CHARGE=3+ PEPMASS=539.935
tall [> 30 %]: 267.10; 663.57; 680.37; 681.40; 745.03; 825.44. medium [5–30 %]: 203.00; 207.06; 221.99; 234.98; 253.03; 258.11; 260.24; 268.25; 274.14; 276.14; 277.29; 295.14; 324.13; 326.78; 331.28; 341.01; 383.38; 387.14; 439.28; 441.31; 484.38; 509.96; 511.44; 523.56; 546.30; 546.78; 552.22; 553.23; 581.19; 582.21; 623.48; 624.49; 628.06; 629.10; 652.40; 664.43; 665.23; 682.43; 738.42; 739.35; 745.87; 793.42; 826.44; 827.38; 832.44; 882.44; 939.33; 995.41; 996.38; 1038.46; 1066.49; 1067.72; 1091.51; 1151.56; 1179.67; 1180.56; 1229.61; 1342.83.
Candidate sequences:
  AWDHAVISDALYEK [0.99]
Molecular formula: C74H108N18O23
Calculated monoisotopic mass: 1616.7835 Da
Matched intensity: 31%
Cleavages seen: 9 of 13
Neutral mass: 1616.783 Da
Termini: one end was not made by the enzyme
Labelled peaks:
680.37 b6
825.44 y7
439.28 y3
623.48 y5 or y11++
581.19 b5
826.44 y7 M+1
1066.49 b10
738.42 y6
995.41 b9
1179.67 b11
552.22 y4
793.42 b7
258.11 b2
276.14 y2
996.38 b9 M+1
1180.56 b11 M+1
1091.51 y10-NH3
652.40 a6
1342.83 b12

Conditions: Species: Arabidopsis thaliana. Protein digestion was performed with trypsin. MS2 spectra: HCD, acquired on Orbitrap Fusion. Fragments were measured at unit resolution, so match them within 0.5 m/z.